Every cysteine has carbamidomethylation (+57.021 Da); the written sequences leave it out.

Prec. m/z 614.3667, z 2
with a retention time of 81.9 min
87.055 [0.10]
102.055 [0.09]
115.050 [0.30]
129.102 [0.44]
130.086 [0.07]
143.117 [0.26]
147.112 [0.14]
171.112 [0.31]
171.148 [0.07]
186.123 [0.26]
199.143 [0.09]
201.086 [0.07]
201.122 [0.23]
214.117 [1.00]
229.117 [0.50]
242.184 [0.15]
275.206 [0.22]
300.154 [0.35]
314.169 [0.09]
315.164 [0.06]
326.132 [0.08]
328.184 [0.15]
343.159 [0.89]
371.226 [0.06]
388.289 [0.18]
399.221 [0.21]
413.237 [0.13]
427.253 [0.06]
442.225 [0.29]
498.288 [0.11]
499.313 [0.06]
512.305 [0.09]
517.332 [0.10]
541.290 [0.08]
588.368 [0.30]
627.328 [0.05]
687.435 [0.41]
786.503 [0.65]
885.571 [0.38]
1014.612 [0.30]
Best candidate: (+43.01)-AVEVVVAELKK
ID confidence: strong, 85%
Modified residues: carbamylation on the N-terminus | Formula: C55H98N14O17 | Theoretical neutral mass: 1226.7234 Da | Precursor error: -3.7 ppm | Intensity explained: 96% | Bonds covered: 10 of 10 | Species: Nitrospira moscoviensis
Assignments: [(87.055, "a1"), (102.055, "Imm-E"), (115.050, "b1"), (129.102, "y1-H2O"), (130.086, "y1-NH3"), (143.117, "int(VA-CO)"), (147.112, "y1"), (171.112, "int(VA)"), (171.148, "int(VV-CO)"), (186.123, "a2"), (199.143, "int(VV)"), (201.086, "int(AE)"), (201.122, "int(VE-CO)"), (214.117, "b2"), (229.117, "int(VE)"), (242.184, "int(LK)"), (275.206, "y2"), (300.154, "int(VAE)"), (314.169, "int(AEL)"), (315.164, "a3"), (328.184, "int(VEV)"), (343.159, "b3"), (371.226, "int(ELK)"), (388.289, "y3"), (399.221, "int(VVAE)"), (413.237, "int(VAEL)"), (427.253, "int(VEVV)"), (442.225, "b4"), (517.332, "y4"), (541.290, "b5"), (588.368, "y5"), (687.435, "y6"), (786.503, "y7"), (885.571, "y8"), (1014.612, "y9")]

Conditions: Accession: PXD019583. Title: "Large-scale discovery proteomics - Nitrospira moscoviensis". The sample under study is from Nitrospira moscoviensis. Recorded for this sample: run type: fraction series; strain: M-1; genome: NZ_CP011801.1; material: cells; medium: NOB mineral salts medium with nitrite; setting: membrane bioreactor, steady state; extract: soluble protein fraction, high pH reversed-phase fractionated; fraction: high pH fraction 4. Digestion enzyme: trypsin. Instrument of acquisition: Q Exactive.